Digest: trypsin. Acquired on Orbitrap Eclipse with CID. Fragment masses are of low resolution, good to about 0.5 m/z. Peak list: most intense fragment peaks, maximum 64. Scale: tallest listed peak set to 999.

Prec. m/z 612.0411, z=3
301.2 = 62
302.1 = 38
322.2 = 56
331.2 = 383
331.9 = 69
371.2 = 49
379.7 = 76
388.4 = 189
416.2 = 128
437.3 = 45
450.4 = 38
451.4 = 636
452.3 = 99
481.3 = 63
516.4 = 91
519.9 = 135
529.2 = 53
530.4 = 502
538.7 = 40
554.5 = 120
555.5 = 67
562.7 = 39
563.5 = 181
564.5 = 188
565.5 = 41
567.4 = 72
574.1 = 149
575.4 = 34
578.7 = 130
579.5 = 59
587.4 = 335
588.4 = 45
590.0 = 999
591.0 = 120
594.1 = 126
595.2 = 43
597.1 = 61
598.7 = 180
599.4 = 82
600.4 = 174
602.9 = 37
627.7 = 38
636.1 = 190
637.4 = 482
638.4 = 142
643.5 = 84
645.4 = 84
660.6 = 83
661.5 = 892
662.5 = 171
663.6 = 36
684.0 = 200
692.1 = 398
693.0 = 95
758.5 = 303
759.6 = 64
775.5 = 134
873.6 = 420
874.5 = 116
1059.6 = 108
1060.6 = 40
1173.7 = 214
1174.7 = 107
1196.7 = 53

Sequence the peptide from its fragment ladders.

Neutral precursor mass: 1833.101 Da, from m/z 612.0411 at charge 3+.

Starting from water plus a proton (19.018), the y series reads from the C-terminus:
y1 451.4: +432.4 = K(+304.21)
y2 564.5: +113.1 = L/I
y3 661.5: +97.0 = P
y4 775.5: +114.0 = N
Whole peptide (MH+) minus the last y ion: 1058.6 = residues not identified by this step

Reading from the N-terminal end, the b series starts at a proton (1.007):
b ion 645.4: +644.4 = residues not identified by this step
b ion 758.5: +113.1 = L/I
b ion 873.6: +115.1 = D
b ion 1059.6: +186.0 = W
b ion 1173.7: +114.1 = N
From the end of the b ladder to the whole peptide (MH+, less water): 642.4 = residues not identified by this step

Together the steps give (644.4 Da)LDWNPLK(tmtpro), with each open stretch written as its mass. I and L are not distinguished.

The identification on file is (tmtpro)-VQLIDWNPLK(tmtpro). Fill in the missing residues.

Gap 644.4 -> (tmtpro)-VQL (644.418)
Calculated mass 1833.101 Da; observed 1833.101 Da.

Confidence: 99%
Peaks accounted for:
| m/z | ion |
|---|---|
| 451.4 | y1 |
| 564.5 | y2 |
| 661.5 | y3 |
| 331.2 | y3²⁺ |
| 775.5 | y4 |
| 388.4 | y4²⁺ |
| 481.3 | y5²⁺ |
| 645.4 | b3 |
| 758.5 | b4 |
| 873.6 | b5 |
| 437.3 | b5²⁺ |
| 1059.6 | b6 |
| 530.4 | b6²⁺ |
| 1173.7 | b7 |
| 587.4 | b7²⁺ |
| 636.1 | b8²⁺ |
| 692.1 | b9²⁺ |
| 452.3 | y1+i |
| 565.5 | y2+i |
| 662.5 | y3+i |
| 759.6 | b4+i |
| 874.5 | b5+i |
| 1060.6 | b6+i |
| 1174.7 | b7+i |